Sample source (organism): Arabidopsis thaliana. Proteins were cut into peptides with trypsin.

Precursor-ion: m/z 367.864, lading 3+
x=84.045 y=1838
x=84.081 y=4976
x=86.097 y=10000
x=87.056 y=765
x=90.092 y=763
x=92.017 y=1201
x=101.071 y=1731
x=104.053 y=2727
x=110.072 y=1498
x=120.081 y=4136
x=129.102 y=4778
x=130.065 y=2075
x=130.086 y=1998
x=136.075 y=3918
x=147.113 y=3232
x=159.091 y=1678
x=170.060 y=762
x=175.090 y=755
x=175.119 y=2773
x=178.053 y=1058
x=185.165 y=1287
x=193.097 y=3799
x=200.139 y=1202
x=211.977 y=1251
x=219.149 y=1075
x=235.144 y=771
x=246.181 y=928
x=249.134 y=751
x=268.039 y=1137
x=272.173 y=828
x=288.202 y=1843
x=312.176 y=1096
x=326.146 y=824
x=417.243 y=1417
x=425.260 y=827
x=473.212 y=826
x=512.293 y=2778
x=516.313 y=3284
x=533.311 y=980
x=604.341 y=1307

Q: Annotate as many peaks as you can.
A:
175.12 → y1+
312.18 → y2+
425.26 → y3+
512.29 → y4+
326.15 → b3-H2O+
473.21 → b4-H2O+
101.07 → a1+
84.05 → immonium Q-NH3
86.10 → immonium L/I
110.07 → immonium H
120.08 → immonium F

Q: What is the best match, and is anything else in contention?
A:
- QSQFVSLHR (98%)

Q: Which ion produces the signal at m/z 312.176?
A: The signal at m/z 312.176 corresponds to y2+, namely the last 2 residues (HR), charge 1+.